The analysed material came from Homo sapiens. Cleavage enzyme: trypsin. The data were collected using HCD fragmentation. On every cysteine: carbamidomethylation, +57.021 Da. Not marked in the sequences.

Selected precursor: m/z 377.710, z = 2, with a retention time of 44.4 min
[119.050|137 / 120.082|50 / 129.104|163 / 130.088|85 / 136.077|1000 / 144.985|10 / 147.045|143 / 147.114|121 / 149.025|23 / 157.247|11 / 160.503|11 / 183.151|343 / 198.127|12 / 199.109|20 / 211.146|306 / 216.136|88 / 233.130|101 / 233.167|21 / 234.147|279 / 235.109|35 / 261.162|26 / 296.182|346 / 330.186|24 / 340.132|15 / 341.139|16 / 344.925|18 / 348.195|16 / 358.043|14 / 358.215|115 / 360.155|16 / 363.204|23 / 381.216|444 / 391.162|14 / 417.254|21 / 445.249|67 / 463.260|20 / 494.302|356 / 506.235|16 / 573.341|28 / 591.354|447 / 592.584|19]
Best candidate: YPLFSK
Probability correct: 90%
Lower-ranked matches: nothing close
Modified residues: none
Formula: C38H55N7O9
Calculated monoisotopic mass: 753.4061 Da
Marked peaks:
ion	m/z
imm. F	120.082
y1-H2O	129.104
y1-NH3	130.088
imm. Y	136.077
y1	147.114
int(PL-CO)	183.151
int(PL)	211.146
y2-H2O	216.136
a2	233.130
int(LF-CO)	233.167
y2	234.147
int(FS)	235.109
int(LF)	261.162
y5 2+	296.182
int(LFS-H2O)	330.186
int(LFS)	348.195
int(PLF)	358.215
y3-H2O	363.204
y3	381.216
int(PLFS)	445.249
y4	494.302
y5-H2O	573.341
y5	591.354